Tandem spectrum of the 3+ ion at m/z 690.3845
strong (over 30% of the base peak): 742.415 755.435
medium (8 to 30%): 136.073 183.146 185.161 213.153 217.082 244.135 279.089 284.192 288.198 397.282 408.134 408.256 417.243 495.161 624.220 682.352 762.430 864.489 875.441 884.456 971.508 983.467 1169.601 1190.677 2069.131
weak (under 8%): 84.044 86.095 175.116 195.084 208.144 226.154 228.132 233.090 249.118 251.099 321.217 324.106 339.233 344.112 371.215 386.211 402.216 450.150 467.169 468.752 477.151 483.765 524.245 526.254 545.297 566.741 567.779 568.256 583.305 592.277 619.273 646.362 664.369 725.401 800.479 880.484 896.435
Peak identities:
y1 +R	175.116
y8	742.415
y10(2+) +GH	468.752
b2 +KP	226.154
b3 +I	339.233
b9	864.489
b13	1190.677
b14(2+) +H	664.369
b16(2+) +PV	762.430
y8-17	725.401
b2-18	208.144
precursor	2069.131
internal GGL	228.132
internal GLI	284.192
immonium L/I	86.095
Possible identities:
* KPINPSGGLIGVGHPVGASGVR | fairly confident, 90%
Chemical formula: C91H153N29O26; Mass error: -10.9 ppm; Backbone bonds with an ion: 8 of 21; Measured neutral mass: 2068.132 Da; Order taken from the database: K1-P2, N4-L9, I10-V12, P15-V16, G17-V21

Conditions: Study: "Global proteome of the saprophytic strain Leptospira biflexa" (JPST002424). The sample: organism: Leptospira biflexa; strain: serovar Patoc strain Patoc 1 (Paris); fraction: gel section 5. The peptides come from proteins digested with trypsin. The spectra were recorded on Q Exactive.